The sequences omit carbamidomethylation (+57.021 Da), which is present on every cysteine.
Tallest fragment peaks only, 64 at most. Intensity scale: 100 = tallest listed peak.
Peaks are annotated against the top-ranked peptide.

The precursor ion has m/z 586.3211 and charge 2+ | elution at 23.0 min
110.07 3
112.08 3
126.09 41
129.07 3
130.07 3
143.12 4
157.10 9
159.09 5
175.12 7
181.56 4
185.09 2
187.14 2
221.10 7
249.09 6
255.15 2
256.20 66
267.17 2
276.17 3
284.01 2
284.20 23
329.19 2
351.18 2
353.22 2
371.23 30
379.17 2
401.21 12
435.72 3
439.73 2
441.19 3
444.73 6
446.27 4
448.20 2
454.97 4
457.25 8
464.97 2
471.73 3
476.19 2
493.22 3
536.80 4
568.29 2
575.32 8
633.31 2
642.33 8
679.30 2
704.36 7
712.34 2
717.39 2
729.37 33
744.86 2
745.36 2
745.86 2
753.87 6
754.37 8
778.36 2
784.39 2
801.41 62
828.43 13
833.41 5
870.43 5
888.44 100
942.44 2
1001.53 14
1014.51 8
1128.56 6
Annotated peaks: {"126.09": "imm K(ac)-NH3", "143.12": "a1", "157.10": "internal SP-CO", "175.12": "y1", "185.09": "internal SP", "256.20": "a2", "267.17": "b2-NH3", "276.17": "y2", "284.20": "b2", "353.22": "b3-H2O", "371.23": "b3", "401.21": "y6 2+", "435.72": "y7-H2O 2+", "444.73": "y7 2+", "446.27": "y3", "575.32": "y4", "704.36": "y5", "784.39": "y6-NH3", "801.41": "y6", "870.43": "y7-H2O", "888.44": "y7", "1001.53": "y8"}
Best match: K[Acetyl]LSPEEK[Acetyl]TR, 0.90
Modified residues: acetylation on K1 and acetylation on K7; Calculated monoisotopic mass: 1170.6245 Da; Intensity explained: 69%; Backbone bonds with an ion: 8 of 8; Source protein: 5'-3' exoribonuclease 1 (XRN1, P22147); Residues whose order the peaks leave open: none

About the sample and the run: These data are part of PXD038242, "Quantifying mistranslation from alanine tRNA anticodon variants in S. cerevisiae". The biological source of the sample is Saccharomyces cerevisiae. Sample conditions: material: cells; medium: medium lacking leucine and uracil. The enzyme used for digestion was trypsin. Precursors were fragmented using HCD; instrument: Orbitrap Eclipse.